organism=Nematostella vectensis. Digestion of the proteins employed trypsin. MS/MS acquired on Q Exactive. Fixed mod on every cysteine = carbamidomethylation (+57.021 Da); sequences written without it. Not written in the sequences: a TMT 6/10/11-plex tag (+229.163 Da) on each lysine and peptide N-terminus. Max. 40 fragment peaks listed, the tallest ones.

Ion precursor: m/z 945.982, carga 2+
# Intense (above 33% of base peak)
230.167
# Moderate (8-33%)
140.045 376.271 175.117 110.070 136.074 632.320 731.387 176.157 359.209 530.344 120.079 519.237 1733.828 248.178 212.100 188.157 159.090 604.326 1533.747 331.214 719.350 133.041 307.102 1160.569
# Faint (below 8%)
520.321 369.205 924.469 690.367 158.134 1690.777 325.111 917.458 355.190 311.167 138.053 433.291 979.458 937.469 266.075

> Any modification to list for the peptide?
No modifications to list.

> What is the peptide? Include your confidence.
{"ECLVWTTTPNVWR": "almost certain, 99%"}

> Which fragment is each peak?
230.167: whole tag; 175.117: y1; 632.320: b3; 731.387: b4; 359.209: b1; 519.237: b2; 159.090: immonium W; 604.326: a3; 331.214: a1; 133.041: immonium C(cam); 1160.569: y9; 917.458: b5; 311.167: PNV internal; 937.469: p-NH3++

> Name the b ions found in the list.
b1, b2, b3, b4 and b5.

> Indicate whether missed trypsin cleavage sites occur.
Missed sites: 0.

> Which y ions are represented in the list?
y1 and y9.

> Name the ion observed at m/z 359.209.
The ion b1 gives the peak at m/z 359.209; it corresponds to the first residue (E), charge 1+.